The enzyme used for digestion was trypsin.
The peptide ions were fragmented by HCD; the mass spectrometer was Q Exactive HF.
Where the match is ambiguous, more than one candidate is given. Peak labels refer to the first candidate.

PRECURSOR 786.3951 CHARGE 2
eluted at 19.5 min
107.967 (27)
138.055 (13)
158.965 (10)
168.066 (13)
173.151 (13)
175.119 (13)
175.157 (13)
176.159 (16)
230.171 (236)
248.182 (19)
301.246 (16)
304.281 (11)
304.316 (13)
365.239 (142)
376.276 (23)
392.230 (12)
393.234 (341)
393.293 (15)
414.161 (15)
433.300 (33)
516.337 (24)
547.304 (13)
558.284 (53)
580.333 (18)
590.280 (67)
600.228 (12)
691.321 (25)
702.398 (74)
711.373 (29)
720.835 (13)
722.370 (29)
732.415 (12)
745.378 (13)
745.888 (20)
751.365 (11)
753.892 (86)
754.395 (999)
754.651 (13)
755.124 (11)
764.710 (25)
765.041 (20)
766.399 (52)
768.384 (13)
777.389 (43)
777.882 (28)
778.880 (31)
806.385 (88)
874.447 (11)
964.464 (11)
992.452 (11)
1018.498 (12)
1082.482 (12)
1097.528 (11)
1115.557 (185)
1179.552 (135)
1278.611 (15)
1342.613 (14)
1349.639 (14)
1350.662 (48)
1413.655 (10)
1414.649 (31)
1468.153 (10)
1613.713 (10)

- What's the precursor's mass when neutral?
  The neutral mass is 1570.776 Da, from (m/z − 1.00728) × 2.

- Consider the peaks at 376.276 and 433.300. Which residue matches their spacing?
  The separation is 57.024, consistent with glycine (G) at residue mass 57.021.

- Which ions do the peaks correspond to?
  376.28 -> y1 | 433.30 -> y2 | 580.33 -> y3 | 766.40 -> y5 | 1179.55 -> y10 | 590.28 -> y10 2+ | 393.23 -> b1 | 547.30 -> b3 | 806.39 -> b6 | 992.45 -> b8 | 516.34 -> y3-CH4SO | 702.40 -> y5-CH4SO | 874.45 -> y7-CH4SO | 1018.50 -> y9-CH4SO | 1115.56 -> y10-CH4SO | 558.28 -> y10-CH4SO 2+ | 365.24 -> a1 | 964.46 -> a8 | 754.40 -> p-CH4SO 2+ | 777.39 -> p-H2O 2+ | 777.88 -> p-NH3 2+ | 414.16 -> PGSGD internal | 230.17 -> whole tag

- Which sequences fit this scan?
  {"[TMT6plex]-YPGSGDGEM[Oxidation]GK[TMT6plex]": "firm, 99%"}

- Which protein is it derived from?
  GDP-mannose 4,6 dehydratase (Gmds, F7FFK9), residues 11 to 21.

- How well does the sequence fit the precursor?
  The calculated m/z is 786.3924, so the error is +3.4 ppm.

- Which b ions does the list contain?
  b1, b3, b6 and b8.